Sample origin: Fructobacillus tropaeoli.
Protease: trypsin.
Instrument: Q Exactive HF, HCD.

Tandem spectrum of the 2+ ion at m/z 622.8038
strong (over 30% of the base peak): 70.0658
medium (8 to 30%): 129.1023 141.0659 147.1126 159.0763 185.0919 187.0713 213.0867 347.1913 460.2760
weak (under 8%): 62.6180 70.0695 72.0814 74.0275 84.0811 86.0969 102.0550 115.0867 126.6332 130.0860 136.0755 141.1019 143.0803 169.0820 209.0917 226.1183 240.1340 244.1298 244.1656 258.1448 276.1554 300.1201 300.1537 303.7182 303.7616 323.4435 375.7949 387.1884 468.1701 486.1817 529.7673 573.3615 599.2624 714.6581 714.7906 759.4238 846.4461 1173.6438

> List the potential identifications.
#1 ADPDSGEIIAEK 99%

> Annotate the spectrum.
imm(P) (70.0658), imm(K-NH3) (84.0811), imm(L/I) (86.0969), imm(E) (102.0550), y1-H2O (129.1023), y1-NH3 (130.0860), y1 (147.1126), a2 (159.0763), internal-DP-CO (185.0919), b2 (187.0713), internal-DP (213.0867), y2-H2O (258.1448), y2 (276.1554), internal-PDS (300.1201), internal-GEI (300.1537), y3 (347.1913), internal-SGEI (387.1884), y4 (460.2760), b5-H2O (468.1701), b5 (486.1817), y10²⁺ (529.7673), y5 (573.3615), internal-PDSGEI (599.2624), y7 (759.4238)

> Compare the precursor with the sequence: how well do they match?
The deviation from the calculated m/z of 622.8039 is -0.1 ppm.